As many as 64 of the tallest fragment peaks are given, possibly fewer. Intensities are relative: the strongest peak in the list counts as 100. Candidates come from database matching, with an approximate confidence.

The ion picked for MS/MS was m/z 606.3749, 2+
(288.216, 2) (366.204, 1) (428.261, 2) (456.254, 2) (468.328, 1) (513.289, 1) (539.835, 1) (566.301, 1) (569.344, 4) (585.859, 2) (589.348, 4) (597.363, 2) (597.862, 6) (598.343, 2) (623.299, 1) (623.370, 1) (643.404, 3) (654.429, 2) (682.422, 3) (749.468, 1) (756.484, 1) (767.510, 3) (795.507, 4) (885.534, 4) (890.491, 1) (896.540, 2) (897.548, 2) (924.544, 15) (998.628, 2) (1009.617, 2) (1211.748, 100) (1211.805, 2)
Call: [Carbamidomethyl]-RLELILELR, 0.70
Observed mass: 1210.735 Da
Peak assignments:
mz,ion
428.261,a3
456.254,b3
569.344,b4
597.363,prec-H2O++
597.862,prec-NH3++
643.404,y5
654.429,a5
682.422,b5
756.484,y6
767.510,a6
795.507,b6
885.534,y7
924.544,b7
998.628,y8
1211.748,prec

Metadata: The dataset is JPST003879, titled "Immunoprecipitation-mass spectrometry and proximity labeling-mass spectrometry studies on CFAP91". Taxonomy: Mus musculus. The sample: method: nanoLC-MS/MS, timsTOF Pro. Digestion enzyme: trypsin.